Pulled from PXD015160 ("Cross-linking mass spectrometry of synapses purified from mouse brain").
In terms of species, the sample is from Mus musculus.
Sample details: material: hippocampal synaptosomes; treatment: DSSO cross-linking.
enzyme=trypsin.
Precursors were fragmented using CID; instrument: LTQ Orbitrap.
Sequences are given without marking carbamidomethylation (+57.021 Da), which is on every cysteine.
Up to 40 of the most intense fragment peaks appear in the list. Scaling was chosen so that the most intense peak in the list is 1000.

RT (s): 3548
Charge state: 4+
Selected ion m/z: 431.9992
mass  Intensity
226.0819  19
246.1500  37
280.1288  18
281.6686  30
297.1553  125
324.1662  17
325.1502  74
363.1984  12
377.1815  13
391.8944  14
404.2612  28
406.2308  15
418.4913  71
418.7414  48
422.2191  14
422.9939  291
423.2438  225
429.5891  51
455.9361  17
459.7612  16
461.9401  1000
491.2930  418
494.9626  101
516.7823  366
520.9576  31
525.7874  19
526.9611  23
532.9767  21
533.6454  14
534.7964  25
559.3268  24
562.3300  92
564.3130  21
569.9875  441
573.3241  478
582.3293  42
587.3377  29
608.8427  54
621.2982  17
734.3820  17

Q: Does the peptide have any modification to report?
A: No, there is none to report.

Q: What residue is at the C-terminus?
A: Lysine [K].

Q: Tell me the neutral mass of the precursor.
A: 1723.968 Da, from (m/z − 1.00728) × 4.

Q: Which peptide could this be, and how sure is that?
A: QNVPIIRDNLASTRK
Certainty: 0.99
Lower-ranked matches: none found

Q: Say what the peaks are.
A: y12³⁺ at 461.94, b10-H2O²⁺ at 573.32, y4 at 491.29, b9-H2O²⁺ at 516.78, y13³⁺ at 494.96, y5 at 562.33, b3-NH3 at 325.15, b11-H2O²⁺ at 608.84, y11³⁺ at 429.59, b10²⁺ at 582.33, y4²⁺ at 246.15, y5²⁺ at 281.67, y10²⁺ at 587.34, y3 at 404.26, b14³⁺ at 526.96, y14³⁺ at 532.98, b9²⁺ at 525.79, b2-NH3 at 226.08, b3-H2O at 324.17, b8-H2O²⁺ at 459.76, y10³⁺ at 391.89

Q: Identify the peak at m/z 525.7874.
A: m/z 525.7874 is labelled b9²⁺, which refers to the first 9 residues (QNVPIIRDN), charge 2+.